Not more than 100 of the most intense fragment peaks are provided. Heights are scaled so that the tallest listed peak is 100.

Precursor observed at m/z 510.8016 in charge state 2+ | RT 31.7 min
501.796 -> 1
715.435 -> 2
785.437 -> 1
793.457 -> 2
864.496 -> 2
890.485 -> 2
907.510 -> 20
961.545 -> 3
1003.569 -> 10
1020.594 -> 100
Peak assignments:
793.46,y7
864.50,y8 +A
715.44,b6
785.44,b7-17
501.80,parent-18^2
1020.59,parent
Possible identities:
  RAALFRSSL (good)
Mods: none
Formula: C45H77N15O12
Monoisotopic mass: 1019.5876 Da
Mass error: +1.0 ppm
Share of listed intensity explained: 76%
Bond coverage: 3 of 8
From protein: GPI-anchor transamidase component PIGU (PIGU, Q9H490)
Observed mass: 1019.589 Da
Residues the ladder does not order: A3-R6, S7-L9

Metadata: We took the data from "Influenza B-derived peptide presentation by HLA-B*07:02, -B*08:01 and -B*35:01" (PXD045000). The specimen is from Homo sapiens. Cryomilled cell lysis, HLA-I immunoaffinity purification with W6/32, acid elution, RP-HPLC fractionation pooled into 9 pools, iRT peptides spiked; DDA LC-MS/MS on Q Exactive Plus. Experimental condition: strain: C1R.B*07:02; material: B-lymphoblastoid cells; genotype: transfected with HLA-B*07:02; treatment: uninfected; extract: HLA class I peptides immunopurified with W6/32 antibody; fraction: pool 8. Enzyme: none (no digestion step).